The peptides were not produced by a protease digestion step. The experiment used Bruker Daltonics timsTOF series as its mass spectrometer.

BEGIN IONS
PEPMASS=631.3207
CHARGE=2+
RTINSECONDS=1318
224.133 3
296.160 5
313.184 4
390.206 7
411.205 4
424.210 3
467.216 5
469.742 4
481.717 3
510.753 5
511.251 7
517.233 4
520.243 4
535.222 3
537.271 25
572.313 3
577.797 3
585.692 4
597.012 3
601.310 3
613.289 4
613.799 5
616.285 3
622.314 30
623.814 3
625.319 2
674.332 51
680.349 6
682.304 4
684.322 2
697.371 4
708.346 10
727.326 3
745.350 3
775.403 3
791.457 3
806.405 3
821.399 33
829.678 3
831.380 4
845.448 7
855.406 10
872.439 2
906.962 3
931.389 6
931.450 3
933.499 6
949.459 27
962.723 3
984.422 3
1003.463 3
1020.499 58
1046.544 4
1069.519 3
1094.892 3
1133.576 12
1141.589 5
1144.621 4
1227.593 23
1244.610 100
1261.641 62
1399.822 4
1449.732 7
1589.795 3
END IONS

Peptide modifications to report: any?
No, there is none to report.

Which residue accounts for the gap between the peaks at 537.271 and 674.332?
The peaks are 137.061 apart, matching histidine (H) with residue mass 137.059.

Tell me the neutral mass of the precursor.
1260.627 Da = 2 × (m/z − 1.00728).

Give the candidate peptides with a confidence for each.
QLAQFHFTNR
Certainty: very high

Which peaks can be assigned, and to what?
b2-H2O = 224.133, b3-NH3 = 296.160, b3 = 313.184, y3 = 390.206, y6(2+) = 411.205, b4-NH3 = 424.210, y8(2+) = 510.753, y4-NH3 = 520.243, y4 = 537.271, precursor-H2O(2+) = 622.314, y5 = 674.332, b6-NH3 = 708.346, y6 = 821.399, b7-NH3 = 855.406, b7 = 872.439, y7-H2O = 931.450, y7 = 949.459, y8-NH3 = 1003.463, y8 = 1020.499, b9-H2O = 1069.519, y9 = 1133.576, precursor = 1261.641

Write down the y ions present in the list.
y3, y4, y5, y6, y7, y8 and y9.